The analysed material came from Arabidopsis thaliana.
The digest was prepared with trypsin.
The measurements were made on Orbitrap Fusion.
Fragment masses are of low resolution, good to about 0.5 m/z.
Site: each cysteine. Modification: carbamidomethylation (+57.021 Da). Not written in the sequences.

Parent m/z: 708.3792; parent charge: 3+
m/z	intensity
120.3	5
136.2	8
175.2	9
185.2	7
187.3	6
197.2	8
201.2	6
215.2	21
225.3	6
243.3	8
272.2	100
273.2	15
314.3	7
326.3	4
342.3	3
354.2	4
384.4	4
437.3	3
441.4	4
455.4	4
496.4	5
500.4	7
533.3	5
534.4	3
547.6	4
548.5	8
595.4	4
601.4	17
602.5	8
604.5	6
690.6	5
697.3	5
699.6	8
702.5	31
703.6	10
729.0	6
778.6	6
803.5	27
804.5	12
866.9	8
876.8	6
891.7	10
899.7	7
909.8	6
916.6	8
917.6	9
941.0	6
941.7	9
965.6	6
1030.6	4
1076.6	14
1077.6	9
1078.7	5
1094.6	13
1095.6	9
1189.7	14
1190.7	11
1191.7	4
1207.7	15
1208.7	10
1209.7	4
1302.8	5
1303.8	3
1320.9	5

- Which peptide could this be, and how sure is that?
  ELETLEHLEILTTTIDPR
Estimated probability: 99%

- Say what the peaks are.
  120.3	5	?
136.2	8	?
175.2	9	y1
185.2	7	?
187.3	6	?
197.2	8	?
201.2	6	?
215.2	21	a2
225.3	6	b2-H2O
243.3	8	b2
272.2	100	y2
273.2	15	?
314.3	7	?
326.3	4	?
342.3	3	?
354.2	4	b3-H2O
384.4	4	?
437.3	3	?
441.4	4	?
455.4	4	b4-H2O
496.4	5	?
500.4	7	y4
533.3	5	?
534.4	3	?
547.6	4	?
548.5	8	?
595.4	4	b10-H2O 2+
601.4	17	y5
602.5	8	y5 isotope
604.5	6	b10 2+
690.6	5	?
697.3	5	?
699.6	8	?
702.5	31	y6
703.6	10	y6 isotope
729.0	6	?
778.6	6	?
803.5	27	y7
804.5	12	y7 isotope
866.9	8	?
876.8	6	y15 2+
891.7	10	?
899.7	7	y8-NH3
909.8	6	?
916.6	8	y8
917.6	9	b16-H2O 2+
941.0	6	?
941.7	9	?
965.6	6	b8
1030.6	4	?
1076.6	14	b9-H2O
1077.6	9	b9-H2O isotope
1078.7	5	?
1094.6	13	b9
1095.6	9	b9 isotope
1189.7	14	b10-H2O
1190.7	11	b10-H2O isotope
1191.7	4	?
1207.7	15	b10
1208.7	10	b10 isotope
1209.7	4	?
1302.8	5	b11-H2O
1303.8	3	b11-H2O isotope
1320.9	5	b11

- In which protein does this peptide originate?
  Probable disease resistance protein At1g62630 (At1g62630, Q9SI85), residues 661 to 678 (shared; other genes: 4).

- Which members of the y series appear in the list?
  y1, y2, y4, y5, y6, y7, y8 and y15.